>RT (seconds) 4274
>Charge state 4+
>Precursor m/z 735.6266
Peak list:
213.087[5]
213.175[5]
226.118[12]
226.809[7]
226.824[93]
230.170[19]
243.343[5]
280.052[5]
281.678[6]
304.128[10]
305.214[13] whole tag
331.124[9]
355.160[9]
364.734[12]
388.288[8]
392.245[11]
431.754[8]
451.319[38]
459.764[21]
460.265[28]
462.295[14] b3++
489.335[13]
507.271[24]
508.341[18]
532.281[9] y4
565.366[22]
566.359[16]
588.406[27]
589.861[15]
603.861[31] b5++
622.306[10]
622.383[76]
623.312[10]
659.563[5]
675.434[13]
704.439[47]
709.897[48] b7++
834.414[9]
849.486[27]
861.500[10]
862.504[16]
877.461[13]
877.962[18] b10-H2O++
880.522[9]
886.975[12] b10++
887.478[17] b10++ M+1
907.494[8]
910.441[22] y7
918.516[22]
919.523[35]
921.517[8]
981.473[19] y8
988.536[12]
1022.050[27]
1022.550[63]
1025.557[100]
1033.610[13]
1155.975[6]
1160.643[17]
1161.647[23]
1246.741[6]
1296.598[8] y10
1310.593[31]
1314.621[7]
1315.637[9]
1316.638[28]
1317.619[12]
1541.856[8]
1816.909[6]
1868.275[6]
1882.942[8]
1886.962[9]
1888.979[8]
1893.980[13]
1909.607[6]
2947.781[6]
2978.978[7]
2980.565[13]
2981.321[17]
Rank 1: [+304.2071]-K[+304.2071]GEPWPDPQEWASYQTQQR
Reliability: 0.90
Modified residues: a TMTpro tag on the N-terminus and a TMTpro tag on K1 | Share of listed intensity explained: 15% | Backbone bonds with an ion: 8 of 18 | Protein: Uncharacterized protein (Bd3907, Q6MGL8) | Location: 129-147 | Taxon: Bdellovibrio bacteriovorus | Precursor neutral mass: 2938.477 Da
Likely also present: [+304.2071]-ALVSADGLEYGTVGGGK[+304.2071] (3+, m/z 734.75): 451.319 [y1] | 489.335 [b2] | 508.341 [y2] | 565.366 [y3] | 588.406 [b3] | 622.383 [y4] | 675.434 [b4] | 861.500 [b6] | 918.516 [b7] | 1160.643 [b9]

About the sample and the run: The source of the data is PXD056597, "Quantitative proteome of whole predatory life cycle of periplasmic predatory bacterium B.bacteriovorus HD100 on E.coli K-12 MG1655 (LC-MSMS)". The sample comes from Bdellovibrio bacteriovorus HD100. Sample conditions: strain: HD100 and K-12 MG1655; material: cell pellet; genotype: wild type; medium: Ca/HEPES buffer. The enzyme used for digestion was trypsin. The instrument in this experiment was Orbitrap Fusion Lumos.